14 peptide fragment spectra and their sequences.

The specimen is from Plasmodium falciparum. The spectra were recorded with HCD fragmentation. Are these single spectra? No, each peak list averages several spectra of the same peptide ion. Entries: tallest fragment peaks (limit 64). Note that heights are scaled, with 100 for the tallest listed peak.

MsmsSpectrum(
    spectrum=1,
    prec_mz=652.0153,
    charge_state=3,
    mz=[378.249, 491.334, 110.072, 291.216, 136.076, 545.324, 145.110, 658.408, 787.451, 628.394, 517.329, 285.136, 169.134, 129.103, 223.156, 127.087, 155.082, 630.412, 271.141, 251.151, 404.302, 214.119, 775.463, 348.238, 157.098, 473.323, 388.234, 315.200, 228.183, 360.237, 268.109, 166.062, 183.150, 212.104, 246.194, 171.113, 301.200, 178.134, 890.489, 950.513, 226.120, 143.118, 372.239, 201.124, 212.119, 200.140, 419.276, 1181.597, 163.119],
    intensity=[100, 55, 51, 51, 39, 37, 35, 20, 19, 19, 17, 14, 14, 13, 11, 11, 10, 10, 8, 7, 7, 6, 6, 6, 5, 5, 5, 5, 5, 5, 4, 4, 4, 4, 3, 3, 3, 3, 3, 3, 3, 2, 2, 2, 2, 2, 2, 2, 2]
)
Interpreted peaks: y1+ +K[iTRAQ4plex] at 291.216, y2+ +S at 378.249, y3+ +I at 491.334, y4+ +H at 628.394, y5+ +F at 775.463, y5++ at 388.234, y6+ +D at 890.489, b4+ at 545.324, b5+ +I at 658.408, b6+ +E at 787.451, b7+ +Y at 950.513, y2-H2O+ at 360.237, y3-H2O+ at 473.323, a4+ at 517.329, a5+ at 630.412, int. GP-CO at 127.087, int. GP at 155.082, int. IS at 201.124, int. HI-CO at 223.156, int. HI at 251.151, int. FH at 285.136, imm(H) at 110.072, imm(Y) at 136.076, cleaved tag at 145.110
ID: [iTRAQ4plex]-FGPVIEYNDFHISK[iTRAQ4plex]
Probability correct: 0.99

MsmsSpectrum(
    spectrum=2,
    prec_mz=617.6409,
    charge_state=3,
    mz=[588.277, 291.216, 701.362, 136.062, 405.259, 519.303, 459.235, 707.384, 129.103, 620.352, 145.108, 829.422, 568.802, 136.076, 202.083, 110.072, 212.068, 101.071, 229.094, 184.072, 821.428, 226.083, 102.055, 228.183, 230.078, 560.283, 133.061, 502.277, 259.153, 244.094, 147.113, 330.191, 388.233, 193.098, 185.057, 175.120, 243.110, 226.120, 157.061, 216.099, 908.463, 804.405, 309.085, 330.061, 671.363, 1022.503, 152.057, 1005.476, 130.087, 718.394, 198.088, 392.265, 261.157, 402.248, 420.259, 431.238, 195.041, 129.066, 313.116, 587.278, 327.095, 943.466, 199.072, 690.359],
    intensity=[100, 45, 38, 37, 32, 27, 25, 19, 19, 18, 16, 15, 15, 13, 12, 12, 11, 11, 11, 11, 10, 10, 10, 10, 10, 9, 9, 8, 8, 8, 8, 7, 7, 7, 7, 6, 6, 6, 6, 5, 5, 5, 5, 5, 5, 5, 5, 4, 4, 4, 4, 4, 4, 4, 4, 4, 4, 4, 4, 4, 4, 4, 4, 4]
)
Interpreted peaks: y1+ +K[iTRAQ4plex] at 291.216, y2+ +N at 405.259, y3+ +N at 519.303, y4+ +T at 620.352, y5+ +S at 707.384, y6+ +N at 821.428, y7+ +S at 908.463, y8+ +N at 1022.503, b2+ +[iTRAQ4plex]-AN at 330.191, b3+ +E at 459.235, b4+ +E at 588.277, b5+ +I at 701.362, b6+ +Q at 829.422, b7+ +N at 943.466, y2-NH3+ at 388.233, y3-NH3+ at 502.277, y5-NH3+ at 690.359, y6-NH3+ at 804.405, y8-NH3+ at 1005.476, a3+ at 431.238, a4+ at 560.283, int. NS-H2O at 184.072, int. TN-H2O at 198.088, int. NS at 202.083, int. TN at 216.099, int. NE-H2O at 226.083, int. NN at 229.094, int. QN at 243.110, int. NE at 244.094, imm(Q) at 101.071, imm(E) at 102.055, cleaved tag at 145.108
ID: [iTRAQ4plex]-ANEEIQNSNSTNNK[iTRAQ4plex]
Probability correct: 0.99

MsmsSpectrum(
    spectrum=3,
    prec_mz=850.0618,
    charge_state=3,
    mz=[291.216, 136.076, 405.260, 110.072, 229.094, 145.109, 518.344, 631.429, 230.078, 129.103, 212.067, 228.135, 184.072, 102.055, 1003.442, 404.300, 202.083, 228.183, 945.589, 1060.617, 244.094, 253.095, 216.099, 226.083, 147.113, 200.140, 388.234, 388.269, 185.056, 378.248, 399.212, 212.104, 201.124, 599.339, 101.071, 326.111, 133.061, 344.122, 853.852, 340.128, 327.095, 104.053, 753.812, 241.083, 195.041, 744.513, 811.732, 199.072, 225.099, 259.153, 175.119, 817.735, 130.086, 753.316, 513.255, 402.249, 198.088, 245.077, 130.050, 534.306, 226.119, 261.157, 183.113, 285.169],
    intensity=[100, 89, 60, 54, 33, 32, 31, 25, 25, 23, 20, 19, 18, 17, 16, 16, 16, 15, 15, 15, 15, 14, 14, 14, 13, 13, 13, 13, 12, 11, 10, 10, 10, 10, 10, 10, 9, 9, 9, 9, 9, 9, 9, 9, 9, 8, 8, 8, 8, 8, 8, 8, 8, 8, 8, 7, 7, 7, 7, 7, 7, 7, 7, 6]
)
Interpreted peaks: y1+ +K[iTRAQ4plex] at 291.216, y2+ +N at 405.260, y3+ +I at 518.344, y4+ +L at 631.429, y5+ +L at 744.513, y7+ +SN at 945.589, y8+ +D at 1060.617, y9++ +H at 599.339, y2-NH3+ at 388.234, b2-H3PO4+ at 285.169, b3-H3PO4+ at 399.212, b4-H3PO4+ at 513.255, b8-H3PO4+ at 1003.442, b12-H3PO4++ at 753.316, b14-H3PO4++ at 853.852, int. SN-H2O at 184.072, int. NL-CO at 200.140, int. SN at 202.083, int. SH at 225.099, int. NL at 228.135, int. NN at 229.094, int. ND at 230.078, int. HD at 253.095, int. SHD at 340.128, int. NND at 344.122, imm(H) at 110.072, imm(Y) at 136.076, cleaved tag at 145.109, b12-H3PO4++ isotope at 753.812
ID: [iTRAQ4plex]-AS[Phospho]NNFNNDYSHDSNLLINK[iTRAQ4plex]
Probability correct: 0.99

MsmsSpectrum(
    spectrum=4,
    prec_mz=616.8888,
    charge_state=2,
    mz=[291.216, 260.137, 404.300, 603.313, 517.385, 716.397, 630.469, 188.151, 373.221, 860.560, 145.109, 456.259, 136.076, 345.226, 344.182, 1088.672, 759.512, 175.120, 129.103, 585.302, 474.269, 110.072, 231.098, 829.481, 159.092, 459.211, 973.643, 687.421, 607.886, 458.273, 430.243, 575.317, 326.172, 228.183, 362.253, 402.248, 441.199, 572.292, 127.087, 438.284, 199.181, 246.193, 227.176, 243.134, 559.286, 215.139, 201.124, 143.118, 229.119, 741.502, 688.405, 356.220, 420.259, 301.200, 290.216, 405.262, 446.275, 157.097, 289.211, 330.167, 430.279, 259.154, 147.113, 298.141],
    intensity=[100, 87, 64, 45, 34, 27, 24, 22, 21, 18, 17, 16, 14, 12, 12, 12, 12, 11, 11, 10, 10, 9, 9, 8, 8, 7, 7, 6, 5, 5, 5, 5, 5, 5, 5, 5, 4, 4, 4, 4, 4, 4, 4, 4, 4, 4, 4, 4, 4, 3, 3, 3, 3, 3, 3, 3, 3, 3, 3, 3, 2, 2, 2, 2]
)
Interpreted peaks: y1+ +K[iTRAQ4plex] at 291.216, y2+ +L at 404.300, y3+ +L at 517.385, y4+ +L at 630.469, y5+ +E at 759.512, y6+ +T at 860.560, y7+ +I at 973.643, b1+ +[iTRAQ4plex]-D at 260.137, b2+ +I at 373.221, b3+ +T at 474.269, b4+ +E at 603.313, b5+ +L at 716.397, b6+ +L at 829.481, y5-H2O+ at 741.502, b3-H2O+ at 456.259, b4-H2O+ at 585.302, a2+ at 345.226, a3+ at 446.275, a4+ at 575.317, a5+ at 688.405, parent-H2O++ at 607.886, int. LL-CO at 199.181, int. IT at 215.139, int. LL at 227.176, int. TE at 231.098, int. EL at 243.134, int. ITE-H2O at 326.172, int. ITE at 344.182, int. ELL at 356.220, cleaved tag at 145.109
ID: [iTRAQ4plex]-DITELLLK[iTRAQ4plex]
Probability correct: 0.99

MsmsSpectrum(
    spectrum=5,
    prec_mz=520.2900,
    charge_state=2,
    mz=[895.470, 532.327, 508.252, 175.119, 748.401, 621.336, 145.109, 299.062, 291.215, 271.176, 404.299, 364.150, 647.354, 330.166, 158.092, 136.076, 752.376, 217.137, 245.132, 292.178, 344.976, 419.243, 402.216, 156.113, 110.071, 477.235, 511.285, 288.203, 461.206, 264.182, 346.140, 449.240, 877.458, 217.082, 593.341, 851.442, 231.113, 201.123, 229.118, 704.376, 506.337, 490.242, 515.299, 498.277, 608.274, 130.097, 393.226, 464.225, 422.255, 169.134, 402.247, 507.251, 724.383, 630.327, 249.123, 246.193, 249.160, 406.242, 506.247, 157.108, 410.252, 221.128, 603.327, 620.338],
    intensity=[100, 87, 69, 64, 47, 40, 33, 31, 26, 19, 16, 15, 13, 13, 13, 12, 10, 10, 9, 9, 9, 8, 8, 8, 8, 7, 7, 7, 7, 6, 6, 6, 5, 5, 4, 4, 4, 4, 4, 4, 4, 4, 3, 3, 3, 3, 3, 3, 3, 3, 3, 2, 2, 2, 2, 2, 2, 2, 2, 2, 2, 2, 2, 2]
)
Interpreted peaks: y1+ +R at 175.119, y2+ +I at 288.203, y3+ +M at 419.243, y4+ +L at 532.327, y5+ +D at 647.354, y6+ +T at 748.401, b1+ +[iTRAQ4plex]-F at 292.178, b2+ +T at 393.226, b3+ +D at 508.252, b4+ +L at 621.336, b5+ +M at 752.376, y1-H2O+ at 157.108, y1-NH3+ at 158.092, y2-NH3+ at 271.176, y3-NH3+ at 402.216, y4-NH3+ at 515.299, y5-NH3+ at 630.327, b3-H2O+ at 490.242, b4-H2O+ at 603.327, a1+ at 264.182, a4+ at 593.341, a5+ at 724.383, parent-H2O++ at 511.285, int. DL-CO at 201.123, int. TD at 217.082, int. LM-CO at 217.137, int. DL at 229.118, int. LM at 245.132, int. TDL at 330.166, int. TDLM at 461.206, cleaved tag at 145.109
ID: [iTRAQ4plex]-FTDLMIR
Probability correct: 0.99

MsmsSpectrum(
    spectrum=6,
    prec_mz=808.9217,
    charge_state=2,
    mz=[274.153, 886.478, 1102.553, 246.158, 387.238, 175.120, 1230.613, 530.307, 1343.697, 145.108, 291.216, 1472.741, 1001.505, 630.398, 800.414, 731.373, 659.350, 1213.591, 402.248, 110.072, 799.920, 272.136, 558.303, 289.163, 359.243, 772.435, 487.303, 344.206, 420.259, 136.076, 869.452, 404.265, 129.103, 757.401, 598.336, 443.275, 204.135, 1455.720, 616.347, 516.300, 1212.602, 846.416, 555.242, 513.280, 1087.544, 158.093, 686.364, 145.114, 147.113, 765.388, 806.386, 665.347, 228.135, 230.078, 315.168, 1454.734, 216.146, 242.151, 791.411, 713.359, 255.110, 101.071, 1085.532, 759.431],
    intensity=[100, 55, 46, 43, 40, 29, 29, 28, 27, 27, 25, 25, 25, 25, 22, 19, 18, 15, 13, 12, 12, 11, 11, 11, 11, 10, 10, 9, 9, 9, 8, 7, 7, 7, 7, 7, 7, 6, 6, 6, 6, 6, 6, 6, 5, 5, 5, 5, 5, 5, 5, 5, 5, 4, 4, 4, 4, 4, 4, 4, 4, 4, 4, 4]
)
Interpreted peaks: y1+ +R at 175.120, y2+ +N at 289.163, y3+ +I at 402.248, y4+ +Q at 530.307, y5+ +E at 659.350, y6+ +I at 772.435, y7+ +N at 886.478, y8+ +D at 1001.505, y9+ +T at 1102.553, y10+ +Q at 1230.613, y11+ +I at 1343.697, b1+ +[iTRAQ4plex]-E at 274.153, b2+ +I at 387.238, b4+ +QT at 616.347, b5+ +D at 731.373, b8+ +NIE at 1087.544, y1-NH3+ at 158.093, y2-NH3+ at 272.136, y4-NH3+ at 513.280, y7-NH3+ at 869.452, y9-NH3+ at 1085.532, y10-H2O+ at 1212.602, y10-NH3+ at 1213.591, b4-H2O+ at 598.336, b5-H2O+ at 713.359, a1+ at 246.158, a2+ at 359.243, a3+ at 487.303, parent-H2O++ at 799.920, parent-NH3++ at 800.414, int. NI at 228.135, int. DN at 230.078, int. IQ at 242.151, imm(Q) at 101.071, cleaved tag at 145.108
ID: [iTRAQ4plex]-EIQTDNIEQINR
Probability correct: 0.99

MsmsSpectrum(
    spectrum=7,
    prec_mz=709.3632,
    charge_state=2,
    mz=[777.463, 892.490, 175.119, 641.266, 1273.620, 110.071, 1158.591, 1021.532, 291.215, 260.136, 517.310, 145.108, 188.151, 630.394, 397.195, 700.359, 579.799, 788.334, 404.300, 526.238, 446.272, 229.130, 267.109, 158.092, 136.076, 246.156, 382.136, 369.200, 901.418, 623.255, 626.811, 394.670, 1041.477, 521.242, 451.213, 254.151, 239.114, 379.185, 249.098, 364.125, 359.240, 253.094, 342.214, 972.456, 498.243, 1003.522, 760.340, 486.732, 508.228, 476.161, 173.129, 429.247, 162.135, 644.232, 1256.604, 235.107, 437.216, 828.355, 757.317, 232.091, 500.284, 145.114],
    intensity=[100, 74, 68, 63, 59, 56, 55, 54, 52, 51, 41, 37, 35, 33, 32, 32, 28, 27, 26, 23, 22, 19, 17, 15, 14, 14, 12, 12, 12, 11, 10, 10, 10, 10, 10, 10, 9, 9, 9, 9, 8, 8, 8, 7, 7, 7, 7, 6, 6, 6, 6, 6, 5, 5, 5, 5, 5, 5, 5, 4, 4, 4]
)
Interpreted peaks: y1+ +R at 175.119, y2+ +A at 246.156, y3+ +L at 359.240, y4+ +S at 446.272, y5+ +A at 517.310, y6+ +L at 630.394, y7+ +F at 777.463, y8+ +D at 892.490, y9+ +E at 1021.532, y10+ +H at 1158.591, y10++ at 579.799, b1+ +[iTRAQ4plex]-D at 260.136, b2+ +H at 397.195, b3+ +E at 526.238, b4+ +D at 641.266, b5+ +F at 788.334, b5++ at 394.670, b6+ +L at 901.418, b6++ at 451.213, b7+ +A at 972.456, b7++ at 486.732, y1-NH3+ at 158.092, y2-NH3+ at 229.130, y3-NH3+ at 342.214, y4-NH3+ at 429.247, y5-NH3+ at 500.284, y9-H2O+ at 1003.522, b2-H2O+ at 379.185, b3-H2O+ at 508.228, b4-H2O+ at 623.255, b8-H2O+ at 1041.477, b8-H2O++ at 521.242, a2+ at 369.200, a3+ at 498.243, a5+ at 760.340, parent-H2O++ at 700.359, int. HE-CO at 239.114, int. HE-H2O at 249.098, int. HE at 267.109, int. HED-H2O at 364.125, int. HED at 382.136, imm(H) at 110.071, cleaved tag at 145.108
ID: [iTRAQ4plex]-DHEDFLASLAR
Probability correct: 0.99

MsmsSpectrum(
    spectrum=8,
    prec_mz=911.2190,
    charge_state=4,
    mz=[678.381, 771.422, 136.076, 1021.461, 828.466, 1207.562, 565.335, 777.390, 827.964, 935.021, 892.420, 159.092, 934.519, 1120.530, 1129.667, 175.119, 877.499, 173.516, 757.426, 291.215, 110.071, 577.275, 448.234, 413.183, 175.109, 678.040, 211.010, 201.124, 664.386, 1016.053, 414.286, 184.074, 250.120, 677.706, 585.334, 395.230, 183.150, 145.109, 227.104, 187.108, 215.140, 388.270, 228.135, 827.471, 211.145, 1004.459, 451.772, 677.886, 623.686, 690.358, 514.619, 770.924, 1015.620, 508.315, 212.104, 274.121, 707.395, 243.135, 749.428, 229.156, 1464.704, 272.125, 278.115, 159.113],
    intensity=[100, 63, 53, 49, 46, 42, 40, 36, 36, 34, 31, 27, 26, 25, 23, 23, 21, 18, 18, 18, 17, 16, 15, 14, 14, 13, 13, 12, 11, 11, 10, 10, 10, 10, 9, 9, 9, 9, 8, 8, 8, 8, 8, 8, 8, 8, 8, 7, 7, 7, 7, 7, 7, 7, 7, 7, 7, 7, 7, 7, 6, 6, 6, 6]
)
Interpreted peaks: y1+ +R at 175.119, y3+ +C[Carbamidomethyl]L at 448.234, y4+ +E at 577.275, y5+ +L at 690.358, y6+ +S at 777.390, y7+ +D at 892.420, y8+ +E at 1021.461, y9+ +V at 1120.530, y10+ +S at 1207.562, y13+ +GSL at 1464.704, b3+ +[iTRAQ4plex]-AVV at 414.286, b6++ +HTH at 395.230, b7++ +L at 451.772, b8+ +L at 1015.620, b8++ at 508.315, b9+ +N at 1129.667, b9++ at 565.335, b11++ +PE at 678.381, b12++ +W at 771.422, b12+++ at 514.619, b13++ +L at 827.964, b14++ +V at 877.499, b14+++ at 585.334, b15++ +N at 934.519, b16++ +Y at 1016.053, b16+++ at 677.706, int. SV-CO at 159.113, int. SV at 187.108, int. SL at 201.124, int. NP at 212.104, int. LE-CO at 215.140, int. PE at 227.104, int. LN at 228.135, int. LE at 243.135, int. NY-CO at 250.120, int. C[Carbamidomethyl]L at 274.121, int. NY at 278.115, int. PEW at 413.183, imm(H) at 110.071, imm(Y) at 136.076, imm(W) at 159.092, cleaved tag at 145.109, b16+++ isotope at 678.040, b13++ isotope at 828.466, b15++ isotope at 935.021
ID: [iTRAQ4plex]-AVVHTHLLNPEWLVNYFGSLSVEDSLEC[Carbamidomethyl]LR
Probability correct: 0.99

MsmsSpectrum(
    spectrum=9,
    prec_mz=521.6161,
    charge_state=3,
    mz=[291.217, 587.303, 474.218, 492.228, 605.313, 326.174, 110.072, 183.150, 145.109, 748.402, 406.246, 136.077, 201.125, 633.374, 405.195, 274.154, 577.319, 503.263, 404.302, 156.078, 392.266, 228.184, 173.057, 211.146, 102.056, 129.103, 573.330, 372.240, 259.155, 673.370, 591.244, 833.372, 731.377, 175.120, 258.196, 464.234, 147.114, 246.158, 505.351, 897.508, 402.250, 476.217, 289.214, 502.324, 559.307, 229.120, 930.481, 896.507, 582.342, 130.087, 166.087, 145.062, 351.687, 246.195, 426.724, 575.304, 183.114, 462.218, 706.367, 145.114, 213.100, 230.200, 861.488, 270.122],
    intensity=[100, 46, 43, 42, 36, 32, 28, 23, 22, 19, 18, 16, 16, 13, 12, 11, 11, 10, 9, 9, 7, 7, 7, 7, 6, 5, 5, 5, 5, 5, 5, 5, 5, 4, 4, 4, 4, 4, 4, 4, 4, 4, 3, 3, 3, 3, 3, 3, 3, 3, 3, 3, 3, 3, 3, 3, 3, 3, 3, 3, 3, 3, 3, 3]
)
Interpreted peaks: y1+ +K[iTRAQ4plex] at 291.217, y2+ +D at 406.246, y4+ +LN at 633.374, y5+ +D at 748.402, y6+ +I at 861.488, b1+ +[iTRAQ4plex]-E at 274.154, b2+ +M at 405.195, b3+ +S at 492.228, b4+ +I at 605.313, b7+ +PID at 930.481, y3-NH3+ at 503.263, y5-NH3+ at 731.377, b3-H2O+ at 474.218, b4-H2O+ at 587.303, a1+ at 246.158, a3+ at 464.234, a4+ at 577.319, int. SI-H2O at 183.114, int. IP-CO at 183.150, int. SI at 201.125, int. IP at 211.146, int. ID at 229.120, int. PID at 326.174, imm(E) at 102.056, cleaved tag at 145.109
ID: [iTRAQ4plex]-EMSIPIDLNDK[iTRAQ4plex]
Probability correct: 0.99

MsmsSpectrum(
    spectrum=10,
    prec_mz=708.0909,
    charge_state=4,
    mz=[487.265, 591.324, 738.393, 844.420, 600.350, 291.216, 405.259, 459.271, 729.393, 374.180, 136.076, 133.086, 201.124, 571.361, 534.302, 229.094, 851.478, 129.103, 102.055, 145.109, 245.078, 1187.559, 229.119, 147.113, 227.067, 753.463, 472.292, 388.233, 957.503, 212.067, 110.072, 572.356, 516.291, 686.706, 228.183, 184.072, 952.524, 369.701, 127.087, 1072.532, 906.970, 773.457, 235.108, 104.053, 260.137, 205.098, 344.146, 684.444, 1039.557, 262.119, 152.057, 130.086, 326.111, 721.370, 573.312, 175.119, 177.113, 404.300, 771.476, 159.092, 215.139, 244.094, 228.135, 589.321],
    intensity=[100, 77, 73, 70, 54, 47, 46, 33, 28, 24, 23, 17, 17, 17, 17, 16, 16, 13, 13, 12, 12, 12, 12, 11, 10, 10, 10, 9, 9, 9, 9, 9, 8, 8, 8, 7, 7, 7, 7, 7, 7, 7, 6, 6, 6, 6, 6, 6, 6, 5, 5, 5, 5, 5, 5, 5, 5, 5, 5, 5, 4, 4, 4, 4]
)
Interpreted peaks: y1+ +K[iTRAQ4plex] at 291.216, y2+ +N at 405.259, y3+ +E at 534.302, y4+ +G at 591.324, y5+ +F at 738.393, y5++ at 369.701, y6+ +I at 851.478, y7+ +T at 952.524, y8+ +S at 1039.557, b1+ +[iTRAQ4plex]-D at 260.137, b2+ +N at 374.180, b3+ +L at 487.265, b4+ +I at 600.350, b5+ +E at 729.393, b6+ +D at 844.420, b7+ +I at 957.503, b8+ +D at 1072.532, b9+ +D at 1187.559, y2-NH3+ at 388.233, y3-H2O+ at 516.291, y4-H2O+ at 573.312, y5-NH3+ at 721.370, a3+ at 459.271, a4+ at 572.356, int. DI-CO at 201.124, int. FG at 205.098, int. TI at 215.139, int. ED-H2O at 227.067, int. NL at 228.135, int. NN at 229.094, int. DI at 229.119, int. EN at 244.094, int. ED at 245.078, int. FN at 262.119, int. DID at 344.146, imm(E) at 102.055, cleaved tag at 145.109
ID: [iTRAQ4plex]-DNLIEDIDDFNNNNSTIFGENK[iTRAQ4plex]
Probability correct: 0.99

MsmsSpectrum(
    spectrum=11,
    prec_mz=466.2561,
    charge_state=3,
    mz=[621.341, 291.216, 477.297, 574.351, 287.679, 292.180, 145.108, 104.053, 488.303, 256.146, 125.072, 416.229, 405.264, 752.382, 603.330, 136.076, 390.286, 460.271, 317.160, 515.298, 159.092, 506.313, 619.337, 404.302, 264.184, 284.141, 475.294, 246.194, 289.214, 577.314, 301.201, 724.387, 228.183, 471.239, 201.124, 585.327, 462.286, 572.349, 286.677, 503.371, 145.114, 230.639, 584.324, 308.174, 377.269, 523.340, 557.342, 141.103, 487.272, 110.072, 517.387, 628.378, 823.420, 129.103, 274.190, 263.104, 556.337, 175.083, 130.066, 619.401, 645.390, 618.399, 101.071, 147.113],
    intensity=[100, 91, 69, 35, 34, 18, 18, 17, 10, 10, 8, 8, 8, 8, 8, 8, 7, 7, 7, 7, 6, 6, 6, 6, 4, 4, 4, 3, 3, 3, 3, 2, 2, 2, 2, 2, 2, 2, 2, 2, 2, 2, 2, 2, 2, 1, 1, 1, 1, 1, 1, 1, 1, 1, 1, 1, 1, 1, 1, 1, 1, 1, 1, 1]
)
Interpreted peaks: y1+ +K[iTRAQ4plex] at 291.216, y2+ +W at 477.297, y3+ +P at 574.351, y3++ at 287.679, y4+ +A at 645.390, b1+ +[iTRAQ4plex]-F at 292.180, b2+ +L at 405.264, b3+ +T at 506.313, b4+ +D at 621.341, b5+ +M at 752.382, b6+ +A at 823.420, y1-NH3+ at 274.190, y2-NH3++ at 230.639, y3-H2O+ at 556.337, b3-H2O+ at 488.303, b4-H2O+ at 603.330, a1+ at 264.184, a2+ at 377.269, a5+ at 724.387, int. PW-CO at 256.146, int. PW at 284.141, imm(M) at 104.053, imm(W) at 159.092, cleaved tag at 145.108
ID: [iTRAQ4plex]-FLTDMAPWK[iTRAQ4plex]
Probability correct: 0.99

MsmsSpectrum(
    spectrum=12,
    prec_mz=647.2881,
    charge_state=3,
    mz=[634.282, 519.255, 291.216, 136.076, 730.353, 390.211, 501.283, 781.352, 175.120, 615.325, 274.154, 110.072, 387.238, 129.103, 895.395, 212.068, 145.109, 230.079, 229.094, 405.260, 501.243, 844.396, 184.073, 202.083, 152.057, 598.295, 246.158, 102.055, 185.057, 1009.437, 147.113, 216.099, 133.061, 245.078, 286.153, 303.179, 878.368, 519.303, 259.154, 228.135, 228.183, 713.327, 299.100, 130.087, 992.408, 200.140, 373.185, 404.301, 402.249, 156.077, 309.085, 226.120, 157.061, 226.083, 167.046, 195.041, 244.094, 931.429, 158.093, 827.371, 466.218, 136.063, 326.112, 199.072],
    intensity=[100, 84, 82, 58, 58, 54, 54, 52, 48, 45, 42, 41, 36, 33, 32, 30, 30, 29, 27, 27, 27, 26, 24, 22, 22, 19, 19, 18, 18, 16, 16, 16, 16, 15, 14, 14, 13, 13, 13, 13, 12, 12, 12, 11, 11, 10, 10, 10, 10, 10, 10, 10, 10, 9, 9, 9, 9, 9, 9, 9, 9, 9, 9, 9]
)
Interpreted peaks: y1+ +R at 175.120, y2+ +Q at 303.179, y3+ +S at 390.211, y4+ +E at 519.255, y5+ +D at 634.282, y6+ +F at 781.352, y7+ +N at 895.395, y8+ +N at 1009.437, b1+ +[iTRAQ4plex]-E at 274.154, b2+ +L at 387.238, b3+ +N at 501.283, b4+ +N at 615.325, b5+ +D at 730.353, b6+ +N at 844.396, b7+ +S at 931.429, y1-NH3+ at 158.093, y2-NH3+ at 286.153, y3-NH3+ at 373.185, y4-H2O+ at 501.243, y7-NH3+ at 878.368, y8-NH3+ at 992.408, b4-NH3+ at 598.295, b5-NH3+ at 713.327, b6-NH3+ at 827.371, a1+ at 246.158, int. NS-H2O at 184.073, int. LN-CO at 200.140, int. NS at 202.083, int. SQ at 216.099, int. LN at 228.135, int. NN at 229.094, int. ND at 230.079, int. DE at 245.078, imm(E) at 102.055, cleaved tag at 145.109
ID: [iTRAQ4plex]-ELNNDNSNNFDESQR
Probability correct: 0.99

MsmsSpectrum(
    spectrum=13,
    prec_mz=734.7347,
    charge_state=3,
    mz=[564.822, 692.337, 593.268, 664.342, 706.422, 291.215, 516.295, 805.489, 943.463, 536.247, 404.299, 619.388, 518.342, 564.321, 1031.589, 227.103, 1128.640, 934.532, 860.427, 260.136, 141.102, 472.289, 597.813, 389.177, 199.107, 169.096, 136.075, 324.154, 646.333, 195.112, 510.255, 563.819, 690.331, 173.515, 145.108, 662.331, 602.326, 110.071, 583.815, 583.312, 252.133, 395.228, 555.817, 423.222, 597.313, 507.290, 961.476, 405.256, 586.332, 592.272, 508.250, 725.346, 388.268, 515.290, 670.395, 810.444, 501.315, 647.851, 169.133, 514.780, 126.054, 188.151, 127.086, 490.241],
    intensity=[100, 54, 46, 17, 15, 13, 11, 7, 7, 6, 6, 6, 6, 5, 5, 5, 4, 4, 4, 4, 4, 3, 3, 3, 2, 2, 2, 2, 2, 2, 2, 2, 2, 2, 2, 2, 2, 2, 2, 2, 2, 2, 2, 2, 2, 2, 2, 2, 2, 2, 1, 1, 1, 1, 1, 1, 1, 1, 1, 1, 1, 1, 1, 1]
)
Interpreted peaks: y1+ +K[iTRAQ4plex] at 291.215, y2+ +I at 404.299, y3+ +N at 518.342, y4+ +T at 619.388, y5+ +S at 706.422, y6+ +V at 805.489, y7+ +E at 934.532, y8+ +P at 1031.589, y8++ at 516.295, y9+ +P at 1128.640, y9++ at 564.822, b1+ +[iTRAQ4plex]-D at 260.136, b2+ +E at 389.177, b3+ +F at 536.247, b4+ +G at 593.268, b5+ +V at 692.337, b7+ +PA at 860.427, b8+ +T at 961.476, y3-NH3+ at 501.315, y8-H2O++ at 507.290, y9-H2O++ at 555.817, b8-H2O+ at 943.463, a3+ at 508.250, a5+ at 664.342, int. PA-CO at 141.102, int. PA at 169.096, int. PP at 195.112, int. PE-CO at 199.107, int. PE at 227.103, int. PPE at 324.154, int. PPEV at 423.222, int. PPEVS at 510.255, cleaved tag at 145.108
ID: [iTRAQ4plex]-DEFGVPATIPPEVSTNIK[iTRAQ4plex]
Probability correct: 0.99

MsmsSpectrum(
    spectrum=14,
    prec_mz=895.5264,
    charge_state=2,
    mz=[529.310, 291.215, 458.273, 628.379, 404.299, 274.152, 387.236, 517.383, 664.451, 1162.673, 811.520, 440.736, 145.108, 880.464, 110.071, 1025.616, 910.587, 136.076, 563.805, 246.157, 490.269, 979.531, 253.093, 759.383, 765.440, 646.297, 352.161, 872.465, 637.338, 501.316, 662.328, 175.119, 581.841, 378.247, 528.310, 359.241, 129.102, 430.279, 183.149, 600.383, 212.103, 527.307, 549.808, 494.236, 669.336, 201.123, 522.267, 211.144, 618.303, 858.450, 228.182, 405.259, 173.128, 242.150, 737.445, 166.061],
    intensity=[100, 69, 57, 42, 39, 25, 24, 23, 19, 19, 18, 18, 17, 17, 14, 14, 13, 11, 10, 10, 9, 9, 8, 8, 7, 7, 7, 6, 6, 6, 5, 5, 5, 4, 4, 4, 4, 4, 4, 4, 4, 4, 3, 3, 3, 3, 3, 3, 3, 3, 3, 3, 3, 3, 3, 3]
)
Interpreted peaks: y1+ +K[iTRAQ4plex] at 291.215, y2+ +I at 404.299, y3+ +L at 517.383, y4+ +F at 664.451, y5+ +F at 811.520, y6+ +V at 910.587, y7+ +D at 1025.616, y8+ +H at 1162.673, y8++ at 581.841, b1+ +[iTRAQ4plex]-E at 274.152, b2+ +I at 387.236, b3+ +A at 458.273, b4+ +A at 529.310, b5+ +V at 628.379, b6+ +H at 765.440, b7+ +D at 880.464, b7++ at 440.736, b8+ +V at 979.531, b8++ at 490.269, b9++ +F at 563.805, b10++ +F at 637.338, a1+ at 246.157, a2+ at 359.241, a3+ at 430.279, a4+ at 501.316, a5+ at 600.383, a6+ at 737.445, int. AAV at 242.150, int. HD at 253.093, int. VHD at 352.161, imm(H) at 110.071, cleaved tag at 145.108
ID: [iTRAQ4plex]-EIAAVHDVFFLIK[iTRAQ4plex]
Probability correct: 0.99